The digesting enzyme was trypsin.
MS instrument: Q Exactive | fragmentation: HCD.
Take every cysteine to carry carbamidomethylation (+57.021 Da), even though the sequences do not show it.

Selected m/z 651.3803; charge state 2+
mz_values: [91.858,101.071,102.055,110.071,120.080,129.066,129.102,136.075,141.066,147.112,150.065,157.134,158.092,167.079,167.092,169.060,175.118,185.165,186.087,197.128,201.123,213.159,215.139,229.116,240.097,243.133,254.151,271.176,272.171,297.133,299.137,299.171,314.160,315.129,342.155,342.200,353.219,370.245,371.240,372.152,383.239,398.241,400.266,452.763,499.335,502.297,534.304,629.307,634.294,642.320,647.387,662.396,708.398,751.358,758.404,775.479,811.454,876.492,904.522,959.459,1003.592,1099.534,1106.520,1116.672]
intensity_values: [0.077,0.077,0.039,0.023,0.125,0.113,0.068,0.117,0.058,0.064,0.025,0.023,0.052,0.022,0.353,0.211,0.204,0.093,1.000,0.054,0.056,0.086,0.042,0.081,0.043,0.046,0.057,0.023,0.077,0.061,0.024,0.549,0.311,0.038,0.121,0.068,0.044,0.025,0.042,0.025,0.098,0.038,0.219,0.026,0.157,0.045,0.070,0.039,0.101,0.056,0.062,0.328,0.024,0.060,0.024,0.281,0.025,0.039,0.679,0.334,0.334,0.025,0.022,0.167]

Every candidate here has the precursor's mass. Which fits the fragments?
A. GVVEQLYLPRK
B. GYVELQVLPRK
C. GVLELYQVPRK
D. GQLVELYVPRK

Option D: GQLVELYVPRK. Matched b and y ions by option: 2 for A, 2 for B, 3 for C and 13 for D.

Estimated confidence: confident
Annotation:
- 147.112: y1
- 400.266: y3
- 499.335: y4
- 662.396: y5
- 775.479: y6
- 904.522: y7
- 452.763: y7++
- 1003.592: y8
- 502.297: y8++
- 1116.672: y9
- 186.087: b2
- 299.171: b3
- 398.241: b4
- 129.102: y1-H2O
- 383.239: y3-NH3
- 169.060: b2-NH3
- 158.092: a2
- 271.176: a3
- 370.245: a4
- 185.165: int(LV-CO)
- 197.128: int(VP)
- 201.123: int(VE-CO)
- 213.159: int(LV)
- 215.139: int(EL-CO)
- 229.116: int(VE)
- 243.133: int(EL)
- 342.200: int(LVE)
- 101.071: imm Q
- 102.055: imm E
- 136.075: imm Y